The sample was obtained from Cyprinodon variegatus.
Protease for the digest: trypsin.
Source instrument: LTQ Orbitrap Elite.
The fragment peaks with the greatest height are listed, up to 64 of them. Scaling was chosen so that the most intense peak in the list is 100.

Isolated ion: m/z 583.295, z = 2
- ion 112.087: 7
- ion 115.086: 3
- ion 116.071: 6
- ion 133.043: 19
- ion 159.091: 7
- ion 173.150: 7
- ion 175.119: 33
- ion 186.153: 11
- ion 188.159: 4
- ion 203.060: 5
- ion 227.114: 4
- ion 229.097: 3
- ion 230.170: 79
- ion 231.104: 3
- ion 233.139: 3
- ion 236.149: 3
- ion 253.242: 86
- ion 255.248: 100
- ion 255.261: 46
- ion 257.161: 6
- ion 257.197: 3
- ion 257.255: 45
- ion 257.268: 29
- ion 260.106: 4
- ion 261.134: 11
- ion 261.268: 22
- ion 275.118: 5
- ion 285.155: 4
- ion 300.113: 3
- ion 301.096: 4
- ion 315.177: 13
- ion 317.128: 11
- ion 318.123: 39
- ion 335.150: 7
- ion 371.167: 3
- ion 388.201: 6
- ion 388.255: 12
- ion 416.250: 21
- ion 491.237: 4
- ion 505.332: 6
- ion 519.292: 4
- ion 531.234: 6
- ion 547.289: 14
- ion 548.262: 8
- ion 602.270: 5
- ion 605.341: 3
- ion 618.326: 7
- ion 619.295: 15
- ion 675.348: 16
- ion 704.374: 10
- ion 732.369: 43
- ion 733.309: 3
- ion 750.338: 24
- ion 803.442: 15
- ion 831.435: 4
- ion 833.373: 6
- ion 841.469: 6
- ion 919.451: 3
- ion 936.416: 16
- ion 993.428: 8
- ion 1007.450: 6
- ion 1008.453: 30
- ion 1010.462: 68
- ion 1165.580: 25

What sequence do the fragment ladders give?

The 2+ precursor at m/z 583.295 corresponds to a neutral mass of 1164.575 Da.

Here is the y series, read from the C-terminus and starting from water plus a proton (19.018):
y1 175.119: +156.101 = R
y2 335.150: +160.031 = C(+57.02)
y? 491.237: +156.087 = perhaps R, or G + V (order unknown)
y? 548.262: +57.025 = G
y? 619.295: +71.033 = A
y? 750.338: +131.043 = M
Last y ion to MH+: 415.24 = W with the terminal +229.16

The b ladder begins at 1.007 (a proton) and is read from the N-terminus:
b1 416.250: +415.243 = W with the terminal +229.16
b2 547.289: +131.039 = M
b3 618.326: +71.037 = A
b4 675.348: +57.022 = G
b5 732.369: +57.021 = G
b6 831.435: +99.066 = V
Spacing between the final b ion and MH+ minus water: 316.14 = perhaps C(+57.02) + R (order unknown)

With a calculated mass of 1164.574 Da, (tmt)-WMAGGVC(cam)R is the matched peptide.

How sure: 99%
Peak labels: 175.119 y1, 335.150 y2, 491.237 y4, 548.262 y5, 619.295 y6, 750.338 y7, 416.250 b1, 547.289 b2, 618.326 b3, 675.348 b4, 732.369 b5, 831.435 b6, 318.123 y2-NH3, 531.234 y5-NH3, 602.270 y6-NH3, 733.309 y7-NH3, 388.255 a1, 519.292 a2, 704.374 a5, 803.442 a6, 1165.580 parent, 260.106 MAG internal, 285.155 AGGV internal, 317.128 GVC(cam) internal, 112.087 immonium R-NH3, 133.043 immonium C(cam), 159.091 immonium W, 230.170 whole tag